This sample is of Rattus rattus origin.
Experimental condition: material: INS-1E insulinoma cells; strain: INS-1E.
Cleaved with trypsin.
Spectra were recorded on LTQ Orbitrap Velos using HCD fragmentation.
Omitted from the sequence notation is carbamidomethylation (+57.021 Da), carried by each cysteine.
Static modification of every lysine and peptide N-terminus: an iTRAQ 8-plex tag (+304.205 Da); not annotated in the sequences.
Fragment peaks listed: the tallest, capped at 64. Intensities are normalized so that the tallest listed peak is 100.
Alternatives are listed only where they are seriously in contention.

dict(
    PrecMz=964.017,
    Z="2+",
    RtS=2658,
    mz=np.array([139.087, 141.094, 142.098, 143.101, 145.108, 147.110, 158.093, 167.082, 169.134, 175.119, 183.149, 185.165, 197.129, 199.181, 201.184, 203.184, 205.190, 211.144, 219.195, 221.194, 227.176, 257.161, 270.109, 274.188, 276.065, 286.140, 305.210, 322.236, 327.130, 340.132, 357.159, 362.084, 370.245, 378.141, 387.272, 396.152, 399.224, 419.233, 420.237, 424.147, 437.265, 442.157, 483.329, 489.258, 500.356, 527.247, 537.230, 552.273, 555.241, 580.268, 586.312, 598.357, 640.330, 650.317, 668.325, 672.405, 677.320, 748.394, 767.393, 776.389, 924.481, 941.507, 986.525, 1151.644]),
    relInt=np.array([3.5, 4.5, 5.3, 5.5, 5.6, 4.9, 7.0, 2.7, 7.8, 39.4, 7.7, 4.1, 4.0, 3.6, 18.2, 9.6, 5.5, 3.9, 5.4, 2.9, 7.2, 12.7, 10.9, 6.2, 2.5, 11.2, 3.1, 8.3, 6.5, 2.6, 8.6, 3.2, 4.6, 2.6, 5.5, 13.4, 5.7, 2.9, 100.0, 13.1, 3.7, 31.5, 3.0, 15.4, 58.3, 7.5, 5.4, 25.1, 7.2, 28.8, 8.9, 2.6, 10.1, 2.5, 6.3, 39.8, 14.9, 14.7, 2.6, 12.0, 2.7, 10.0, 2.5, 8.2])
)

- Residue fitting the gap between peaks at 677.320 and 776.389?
  Subtraction gives 99.069, which matches the residue mass of valine (V) (99.068).

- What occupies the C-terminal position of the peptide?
  R = arginine.

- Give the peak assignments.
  [(175.119, "y1 +R"), (274.188, "y2 +V"), (387.272, "y3 +L"), (500.356, "y4 +L"), (672.405, "y6 +GD"), (941.507, "y9 +PGD"), (1151.644, "y11 +PL"), (420.237, "b1 +D"), (580.268, "b2 +C"), (677.320, "b3 +P"), (776.389, "b4 +V"), (986.525, "b6 +PL"), (158.093, "y1-NH3"), (257.161, "y2-NH3"), (370.245, "y3-NH3"), (483.329, "y4-NH3"), (598.357, "y5-NH3"), (924.481, "y9-NH3"), (552.273, "a2"), (748.394, "a4"), (169.134, "int. PV-CO"), (183.149, "int. PL-CO"), (197.129, "int. PV"), (199.181, "int. LL-CO"), (211.144, "int. PL"), (227.176, "int. LL"), (270.109, "int. PGD"), (286.140, "int. GDL"), (327.130, "int. PGDG"), (357.159, "int. CPV"), (399.224, "int. GDLL"), (442.157, "int. PGDGD"), (555.241, "int. PGDGDL"), (305.210, "tag ion")]

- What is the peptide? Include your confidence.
  DCPVPLPGDGDLLVR
How sure: 0.99

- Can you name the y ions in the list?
  y1, y2, y3, y4, y6, y9 and y11.

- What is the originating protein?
  15-oxoprostaglandin 13-reductase (Ptgr3, D4A264, Rattus norvegicus), residues 54 to 68.